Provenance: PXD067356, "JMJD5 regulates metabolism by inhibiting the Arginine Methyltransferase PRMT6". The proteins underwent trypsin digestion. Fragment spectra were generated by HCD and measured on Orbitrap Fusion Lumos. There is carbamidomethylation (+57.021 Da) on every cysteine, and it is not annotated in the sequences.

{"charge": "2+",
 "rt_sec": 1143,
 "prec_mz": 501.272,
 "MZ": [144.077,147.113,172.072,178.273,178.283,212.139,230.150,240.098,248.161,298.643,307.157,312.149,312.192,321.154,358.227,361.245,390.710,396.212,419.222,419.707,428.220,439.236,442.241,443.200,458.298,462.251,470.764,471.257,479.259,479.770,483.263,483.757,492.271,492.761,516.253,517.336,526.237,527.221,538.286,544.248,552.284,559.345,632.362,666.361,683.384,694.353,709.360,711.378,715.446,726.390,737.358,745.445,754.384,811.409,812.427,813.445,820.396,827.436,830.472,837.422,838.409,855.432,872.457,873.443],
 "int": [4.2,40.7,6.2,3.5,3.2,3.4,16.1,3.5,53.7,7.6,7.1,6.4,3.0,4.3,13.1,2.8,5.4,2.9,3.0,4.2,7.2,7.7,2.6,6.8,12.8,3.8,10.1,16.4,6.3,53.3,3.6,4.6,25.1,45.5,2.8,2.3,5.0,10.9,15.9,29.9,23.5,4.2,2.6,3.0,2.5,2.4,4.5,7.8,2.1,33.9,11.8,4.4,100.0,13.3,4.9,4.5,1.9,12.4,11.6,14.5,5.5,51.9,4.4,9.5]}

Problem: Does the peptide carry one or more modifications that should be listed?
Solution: Yes. Modification list: carbamylation on the N-terminus.

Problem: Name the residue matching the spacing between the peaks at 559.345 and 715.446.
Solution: It works out to 156.101, which fits arginine (R) (residue mass 156.101).

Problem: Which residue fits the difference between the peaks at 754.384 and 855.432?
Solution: The residue mass of threonine (T) is 101.048, which matches the gap of 101.048.

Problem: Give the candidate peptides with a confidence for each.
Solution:
- [+43.0058]-QDRTPLTK 85%

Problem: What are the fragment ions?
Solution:
754.384 b6
248.161 y2
855.432 b7
492.761 parent-NH3 2+
147.113 y1
726.390 a6
544.248 b4
492.271 parent-H2O 2+
230.150 y2-H2O
837.422 b7-H2O
358.227 y6 2+
458.298 y4
827.436 a7
737.358 b6-NH3
830.472 y7
527.221 b4-NH3
428.220 b7 2+
443.200 b3
312.149 b5-H2O 2+
172.072 b1
838.409 b7-NH3
526.237 b4-H2O
813.445 y7-NH3
321.154 b5 2+
144.077 a1
419.707 b7-NH3 2+
559.345 y5
312.192 internal TPL
361.245 y3
516.253 a4
715.446 y6

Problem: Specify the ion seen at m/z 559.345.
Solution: The peak at m/z 559.345 is the ion y5, which here means the last 5 residues (TPLTK), charge 1+.

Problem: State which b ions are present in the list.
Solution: b1, b3, b4, b5, b6 and b7.